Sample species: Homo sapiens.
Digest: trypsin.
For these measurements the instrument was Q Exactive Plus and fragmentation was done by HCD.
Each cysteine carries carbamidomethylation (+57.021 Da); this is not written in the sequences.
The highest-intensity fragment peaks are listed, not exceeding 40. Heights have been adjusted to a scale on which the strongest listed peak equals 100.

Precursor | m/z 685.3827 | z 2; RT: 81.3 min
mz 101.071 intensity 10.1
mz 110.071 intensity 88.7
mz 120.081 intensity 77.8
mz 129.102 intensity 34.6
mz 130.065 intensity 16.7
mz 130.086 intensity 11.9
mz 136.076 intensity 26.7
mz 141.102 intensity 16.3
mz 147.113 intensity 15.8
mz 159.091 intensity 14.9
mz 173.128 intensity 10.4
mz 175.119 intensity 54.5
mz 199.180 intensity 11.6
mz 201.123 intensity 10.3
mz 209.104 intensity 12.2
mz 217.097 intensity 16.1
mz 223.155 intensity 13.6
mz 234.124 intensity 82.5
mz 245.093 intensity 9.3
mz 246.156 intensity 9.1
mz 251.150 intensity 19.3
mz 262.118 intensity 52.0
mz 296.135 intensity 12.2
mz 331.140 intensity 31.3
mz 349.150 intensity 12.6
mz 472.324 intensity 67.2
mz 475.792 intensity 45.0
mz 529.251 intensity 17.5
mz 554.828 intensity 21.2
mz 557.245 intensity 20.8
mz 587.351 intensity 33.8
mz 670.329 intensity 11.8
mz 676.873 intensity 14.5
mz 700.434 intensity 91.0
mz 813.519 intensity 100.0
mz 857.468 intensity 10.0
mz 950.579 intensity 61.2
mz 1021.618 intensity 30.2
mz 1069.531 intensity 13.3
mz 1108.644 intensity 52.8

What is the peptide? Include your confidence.
NFSAHLLDLLAR
ID confidence: 99%

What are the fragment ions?
- imm. H, 110.071
- imm. F, 120.081
- y1, 175.119
- int. AH, 209.104
- int. HL-CO, 223.155
- a2, 234.124
- b2-NH3, 245.093
- y2, 246.156
- int. HL, 251.150
- b2, 262.118
- int. SAH, 296.135
- b3-H2O, 331.140
- b3, 349.150
- y4, 472.324
- y8²⁺, 475.792
- a5, 529.251
- y10²⁺, 554.828
- b5, 557.245
- y5, 587.351
- b6, 670.329
- parent-NH3²⁺, 676.873
- y6, 700.434
- y7, 813.519
- y8, 950.579
- y9, 1021.618
- y10, 1108.644